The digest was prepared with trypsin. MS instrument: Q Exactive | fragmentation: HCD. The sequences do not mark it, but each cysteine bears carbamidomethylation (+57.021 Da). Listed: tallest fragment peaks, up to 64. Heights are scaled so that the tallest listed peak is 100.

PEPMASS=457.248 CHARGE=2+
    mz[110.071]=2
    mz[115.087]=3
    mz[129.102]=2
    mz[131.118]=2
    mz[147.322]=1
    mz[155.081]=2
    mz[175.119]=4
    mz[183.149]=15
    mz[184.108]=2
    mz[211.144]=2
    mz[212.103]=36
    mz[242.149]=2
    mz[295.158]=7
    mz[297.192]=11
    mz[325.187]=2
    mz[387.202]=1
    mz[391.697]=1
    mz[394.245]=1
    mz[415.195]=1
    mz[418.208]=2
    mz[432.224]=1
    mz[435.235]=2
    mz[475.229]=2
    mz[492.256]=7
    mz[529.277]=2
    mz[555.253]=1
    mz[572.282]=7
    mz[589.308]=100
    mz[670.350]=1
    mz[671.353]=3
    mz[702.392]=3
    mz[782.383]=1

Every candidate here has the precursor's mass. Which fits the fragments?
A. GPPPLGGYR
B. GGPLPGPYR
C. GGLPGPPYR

B, namely GGPLPGPYR. Number of matched b and y ions: 2 for A, 8 for B and 5 for C.

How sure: confident
Peak annotations:
y5: 589.308
b3: 212.103
internal-PL-28: 183.149
a4: 297.192
y5-17: 572.282
y5^2: 295.158
y4: 492.256
y1: 175.119
y6: 702.392
internal-PL: 211.144
internal-GP: 155.081
y3-17: 418.208
y3: 435.235
y4-17: 475.229
b4: 325.187
a3: 184.108
internal-PGPY: 415.195